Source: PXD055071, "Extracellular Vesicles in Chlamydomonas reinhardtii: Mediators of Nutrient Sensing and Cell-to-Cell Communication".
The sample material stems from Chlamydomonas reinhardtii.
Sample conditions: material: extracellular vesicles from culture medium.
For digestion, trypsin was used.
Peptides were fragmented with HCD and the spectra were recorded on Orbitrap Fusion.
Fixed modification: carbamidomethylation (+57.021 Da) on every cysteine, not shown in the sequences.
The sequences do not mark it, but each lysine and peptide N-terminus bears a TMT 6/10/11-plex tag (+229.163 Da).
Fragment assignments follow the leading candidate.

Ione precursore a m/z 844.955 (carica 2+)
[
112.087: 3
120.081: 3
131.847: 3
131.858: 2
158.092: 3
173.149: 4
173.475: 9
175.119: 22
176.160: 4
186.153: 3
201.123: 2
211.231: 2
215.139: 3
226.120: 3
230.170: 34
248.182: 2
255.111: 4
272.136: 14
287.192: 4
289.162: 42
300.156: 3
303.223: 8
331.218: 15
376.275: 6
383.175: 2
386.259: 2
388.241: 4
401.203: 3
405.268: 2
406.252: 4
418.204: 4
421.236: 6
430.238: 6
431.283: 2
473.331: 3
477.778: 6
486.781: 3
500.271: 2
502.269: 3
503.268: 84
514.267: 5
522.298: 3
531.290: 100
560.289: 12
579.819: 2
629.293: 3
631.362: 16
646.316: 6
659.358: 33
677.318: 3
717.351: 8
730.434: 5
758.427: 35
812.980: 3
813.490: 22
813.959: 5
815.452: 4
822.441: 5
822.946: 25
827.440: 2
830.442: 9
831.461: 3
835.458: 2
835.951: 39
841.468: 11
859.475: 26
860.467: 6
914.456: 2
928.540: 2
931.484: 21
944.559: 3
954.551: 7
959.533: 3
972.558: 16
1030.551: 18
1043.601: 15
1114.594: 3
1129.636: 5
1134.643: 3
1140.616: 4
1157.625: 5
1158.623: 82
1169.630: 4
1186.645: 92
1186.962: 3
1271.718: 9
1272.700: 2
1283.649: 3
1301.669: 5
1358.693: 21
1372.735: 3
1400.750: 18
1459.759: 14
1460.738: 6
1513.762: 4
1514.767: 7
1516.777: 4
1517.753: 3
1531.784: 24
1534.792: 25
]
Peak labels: 175.119 -> y1 +R; 289.162 -> y2 +N; 418.204 -> y3 +E; 531.290 -> y4 +L; 646.316 -> y5 +D; 717.351 -> y6 +A; 830.442 -> y7 +L; 931.484 -> y8 +T; 1030.551 -> y9 +V; 1186.645 -> y11 +GV; 1301.669 -> y12 +D; 1358.693 -> y13 +G; 331.218 -> b1 +T; 388.241 -> b2 +G; 503.268 -> b3 +D; 560.289 -> b4 +G; 659.358 -> b5 +V; 758.427 -> b6 +V; 859.475 -> b7 +T; 972.558 -> b8 +L; 1043.601 -> b9 +A; 1158.623 -> b10 +D; 1271.718 -> b11 +L; 1400.750 -> b12 +E; 158.092 -> y1-NH3; 272.136 -> y2-NH3; 514.267 -> y4-NH3; 629.293 -> y5-NH3; 914.456 -> y8-NH3; 841.468 -> b7-H2O; 954.551 -> b8-H2O; 1140.616 -> b10-H2O; 303.223 -> a1; 631.362 -> a5; 730.434 -> a6; 944.559 -> a8; 835.951 -> parent-H2O++; 201.123 -> int. VT; 215.139 -> int. TL; 300.156 -> int. LAD; 401.203 -> int. TLAD; 112.087 -> Imm-R-NH3; 230.170 -> tag ion
Proposed sequence: TGDGVVTLADLENR
Probability: 99%
Mods: only the fixed ones; Formula: C68[13C]4H122N19[15N]O26; Intensity explained: 74%; From protein: EF-hand domain-containing protein (CHLRE_03g197500v5, A0A2K3DYQ5); Residues: 240-253